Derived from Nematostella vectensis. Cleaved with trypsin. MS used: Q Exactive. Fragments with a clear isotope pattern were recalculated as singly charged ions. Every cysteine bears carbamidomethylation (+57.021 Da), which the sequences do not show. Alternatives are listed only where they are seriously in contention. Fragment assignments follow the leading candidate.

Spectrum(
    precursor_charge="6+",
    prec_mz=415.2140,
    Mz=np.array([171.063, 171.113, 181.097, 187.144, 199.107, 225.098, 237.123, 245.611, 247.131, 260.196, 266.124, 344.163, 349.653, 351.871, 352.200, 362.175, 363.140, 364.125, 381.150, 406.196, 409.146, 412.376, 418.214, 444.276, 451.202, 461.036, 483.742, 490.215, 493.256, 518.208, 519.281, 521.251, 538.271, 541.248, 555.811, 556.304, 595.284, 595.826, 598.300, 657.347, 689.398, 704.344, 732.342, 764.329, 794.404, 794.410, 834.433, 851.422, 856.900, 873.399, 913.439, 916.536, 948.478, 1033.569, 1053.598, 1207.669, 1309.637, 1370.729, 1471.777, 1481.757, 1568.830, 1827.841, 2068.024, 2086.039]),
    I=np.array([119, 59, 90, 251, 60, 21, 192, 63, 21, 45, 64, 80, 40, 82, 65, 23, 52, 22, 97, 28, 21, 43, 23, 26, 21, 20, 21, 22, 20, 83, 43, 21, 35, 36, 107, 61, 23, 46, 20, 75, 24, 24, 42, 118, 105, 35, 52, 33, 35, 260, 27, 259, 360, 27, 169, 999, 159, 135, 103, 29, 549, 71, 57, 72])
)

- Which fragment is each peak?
  y2 +IK 260.196, y6 689.398, y8 +AR 916.536, y9 +H 1053.598, y9(3+) 351.871, y10(2+) +G 555.811, y11 +P 1207.669, y12 +Y 1370.729, y13 +T 1471.777, y14 +P 1568.830, y18 2086.039, b4 538.271, y11-NH3(2+) 595.826, y18-H2O 2068.024, b6-NH3 764.329, b7-NH3(2+) 451.202, p-NH3(6+) 412.376, int PT-CO 171.113, int PT-H2O 181.097, int PT 199.107, int HQ 266.124, int TIH 352.200, int HQD 381.150, int HQDH 518.208, int PGHAR 519.281

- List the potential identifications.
  WTIHQDHPTYPGHARPFANIK (confidence 0.99)

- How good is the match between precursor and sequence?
  Against the calculated m/z of 415.2140, the error is 0.0 ppm.

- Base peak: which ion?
  m/z: 1207.669 | Ion: y11 | Description: the last 11 residues (PGHARPFANIK), charge 1+

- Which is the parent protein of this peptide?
  Amidohydrolase 3 domain-containing protein (NEMVEDRAFT_v1g202708, A7RVE1), residues 448 to 468; number of other genes with the same peptide: 3.